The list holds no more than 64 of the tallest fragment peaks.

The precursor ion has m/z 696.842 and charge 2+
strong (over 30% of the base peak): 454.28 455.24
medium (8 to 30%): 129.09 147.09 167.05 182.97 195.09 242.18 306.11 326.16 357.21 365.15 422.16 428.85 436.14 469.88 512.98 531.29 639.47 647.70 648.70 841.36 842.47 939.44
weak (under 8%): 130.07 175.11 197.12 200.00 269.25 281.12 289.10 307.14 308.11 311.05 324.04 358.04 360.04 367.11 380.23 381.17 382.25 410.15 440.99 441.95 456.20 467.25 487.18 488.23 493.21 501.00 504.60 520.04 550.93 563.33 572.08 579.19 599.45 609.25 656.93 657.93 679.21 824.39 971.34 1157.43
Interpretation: KLS(ph)VGGDSDPPLK (75%); or KLSVGGDS(ph)DPPLK (20%)
The fragments leave the site open.
Protein match: Zinc finger CCCH domain-containing protein 11A (Zc3h11a, Q6NZF1); Protein positions: 287-299; Species: Mus musculus; Neutral mass: 1391.669 Da
Assignments for the first candidate: y(4) 454.28, y(4) M+1 455.24, y(1)-H2O 129.09, b(9)-H3PO4 841.36, b(9)-H3PO4 M+1 842.47, y(3) 357.21, b(7)-H3PO4 639.47, precursor-H3PO4²⁺ 647.70, y(1) 147.09, b(2) 242.18, b(9) 939.44, b(10)-H3PO4²⁺ 469.88, b(4)-H3PO4 410.15, a(3) 381.17, b(5)-H3PO4 467.25, b(8) 824.39, b(3)-H3PO4 311.05

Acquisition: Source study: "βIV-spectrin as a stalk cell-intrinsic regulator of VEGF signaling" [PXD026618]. The material is from Mus musculus. The study asks how the cytoskeletal protein betaIV-spectrin regulates sprouting angiogenesis and VEGF receptor 2 signaling. Proteomes and phosphoproteomes of control and betaIV-spectrin knockdown (shRNA) mouse embryonic endothelial cells were compared by label-free LC-MS/MS. Sample details: material: endothelial cells; extract: phosphopeptide enrichment, Fe-NTA. The mass spectrometer was Orbitrap Fusion Lumos. The fragment scans are low resolution (about ±0.5 m/z).